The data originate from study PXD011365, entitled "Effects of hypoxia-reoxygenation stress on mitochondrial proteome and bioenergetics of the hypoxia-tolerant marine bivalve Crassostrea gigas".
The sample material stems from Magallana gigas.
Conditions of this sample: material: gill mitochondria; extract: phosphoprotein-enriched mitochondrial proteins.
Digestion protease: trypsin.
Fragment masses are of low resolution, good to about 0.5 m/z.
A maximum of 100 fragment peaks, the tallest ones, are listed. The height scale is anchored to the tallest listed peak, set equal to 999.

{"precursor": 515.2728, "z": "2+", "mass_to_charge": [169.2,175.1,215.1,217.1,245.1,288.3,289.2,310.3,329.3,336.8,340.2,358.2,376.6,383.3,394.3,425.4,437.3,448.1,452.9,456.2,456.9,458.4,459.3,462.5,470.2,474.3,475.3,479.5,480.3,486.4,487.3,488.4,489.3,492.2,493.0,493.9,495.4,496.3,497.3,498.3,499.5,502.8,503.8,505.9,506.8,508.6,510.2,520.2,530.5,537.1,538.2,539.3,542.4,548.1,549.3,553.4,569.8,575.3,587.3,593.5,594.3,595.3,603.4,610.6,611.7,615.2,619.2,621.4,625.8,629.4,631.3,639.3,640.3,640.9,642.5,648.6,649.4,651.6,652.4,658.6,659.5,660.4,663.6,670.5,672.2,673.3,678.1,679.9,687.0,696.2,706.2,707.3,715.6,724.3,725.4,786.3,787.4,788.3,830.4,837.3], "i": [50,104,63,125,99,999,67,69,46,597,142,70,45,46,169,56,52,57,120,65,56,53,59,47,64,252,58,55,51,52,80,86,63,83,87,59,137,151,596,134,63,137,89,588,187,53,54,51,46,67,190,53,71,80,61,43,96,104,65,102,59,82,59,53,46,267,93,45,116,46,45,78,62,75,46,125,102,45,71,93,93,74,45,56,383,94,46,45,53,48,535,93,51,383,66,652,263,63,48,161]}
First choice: ELDPTWLR
Conf.: 99%
Molecular formula: C47H72N12O14
Monoisotopic mass: 1028.5291 Da
Intensity explained: 40%
Bond coverage: 5 of 7
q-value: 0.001
Peak identities: y1 at 175.1, a2 at 215.1, y2 or y4++ at 288.3, y5++ at 336.8, b3-H2O at 340.2, b3 at 358.2, y6++ at 394.3, b4-H2O at 437.3, y3-H2O at 456.2, y3 at 474.3, y3 M+1 at 475.3, p-H2O++ at 505.9, b5-H2O at 538.2, b5-H2O M+1 at 539.3, y4 at 575.3, y5 at 672.2, y5 M+1 at 673.3, b6-H2O at 724.3, b6-H2O M+1 at 725.4, y6 at 787.4, y6 M+1 at 788.3, b7-H2O at 837.3